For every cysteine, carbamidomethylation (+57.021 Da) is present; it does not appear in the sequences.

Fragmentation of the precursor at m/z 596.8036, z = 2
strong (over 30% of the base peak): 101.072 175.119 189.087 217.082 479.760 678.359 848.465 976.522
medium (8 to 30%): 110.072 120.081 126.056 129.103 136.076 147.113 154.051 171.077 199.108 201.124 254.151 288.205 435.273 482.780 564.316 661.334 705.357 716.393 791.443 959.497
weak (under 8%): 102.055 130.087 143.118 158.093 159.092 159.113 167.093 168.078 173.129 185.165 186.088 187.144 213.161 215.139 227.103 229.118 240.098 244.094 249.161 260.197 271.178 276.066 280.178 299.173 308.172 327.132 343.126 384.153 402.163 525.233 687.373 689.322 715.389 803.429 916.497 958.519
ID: SEQGINEFLR
Assignment confidence: 99%
Other possibilities: n/a
Modifications: none | Chemical formula: C51H81N15O18 | Precursor error: +3.6 ppm | Protein match: Protein disulfide-isomerase A6 (PDIA6, Q15084) | Position in protein: 377-386 | Residues the ladder does not order: S1-E2
Fragment annotation:
- 175.119: y1+
- 288.205: y2+
- 435.273: y3+
- 564.316: y4+
- 678.359: y5+
- 791.443: y6+
- 848.465: y7+
- 976.522: y8+
- 217.082: b2+
- 402.163: b4+
- 158.093: y1-NH3+
- 271.178: y2-NH3+
- 661.334: y5-NH3+
- 958.519: y8-H2O+
- 959.497: y8-NH3+
- 479.760: y8-H2O++
- 327.132: b3-H2O+
- 384.153: b4-H2O+
- 189.087: a2+
- 186.088: internal-QG
- 244.094: internal-NE
- 299.173: internal-QGI
- 101.072: immonium Q
- 102.055: immonium E
- 120.081: immonium F

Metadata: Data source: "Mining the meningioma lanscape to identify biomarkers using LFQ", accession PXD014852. Species: Homo sapiens. Label-free global proteomics of surgically resected meningioma tissue and non-tumor controls (dura and arachnoid mater) from individual patients, analysed by WHO grade and radiological parameters to find prognostic markers. This deposit contains a single run from a meningioma tissue sample. Snap-frozen tissue washed in PBS, lysed in 8 M urea with sonication, trypsin digested, C18 cleanup; 1 µg peptides on nano-LC Q Exactive, 240 min gradient, label-free DDA. Recorded for this sample: material: brain tumor tissue; clinical group: meningioma. Proteolysis: trypsin. MS2 spectra: HCD, acquired on Q Exactive.